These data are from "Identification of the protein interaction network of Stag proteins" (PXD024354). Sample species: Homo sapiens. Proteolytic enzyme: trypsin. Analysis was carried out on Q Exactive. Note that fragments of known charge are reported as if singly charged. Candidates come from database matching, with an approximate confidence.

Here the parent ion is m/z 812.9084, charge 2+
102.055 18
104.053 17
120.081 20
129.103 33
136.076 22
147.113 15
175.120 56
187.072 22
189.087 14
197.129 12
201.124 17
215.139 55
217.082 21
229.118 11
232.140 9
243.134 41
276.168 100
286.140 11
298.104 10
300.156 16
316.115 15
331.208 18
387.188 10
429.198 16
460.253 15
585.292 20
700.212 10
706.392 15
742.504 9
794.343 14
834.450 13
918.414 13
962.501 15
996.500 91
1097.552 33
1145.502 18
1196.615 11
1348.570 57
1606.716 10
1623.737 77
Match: LEGEVTPNSLSTSYK
Confidence: high, 99%
Runners-up: -
Chemical formula: C70H113N17O27; Monoisotopic mass: 1623.7992 Da; Error: +1.9 ppm; Order taken from the database: L1-E2, P7-L10, S11-Y14
Peak identities:
102.06,imm E
129.10,y1-H2O
136.08,imm Y
147.11,y1
215.14,a2
243.13,b2
286.14,int GEV
298.10,int EGE-H2O
300.16,b3
316.12,int EGE
387.19,int GEVT
429.20,b4
585.29,y5
996.50,y9
1097.55,y10
1196.62,y11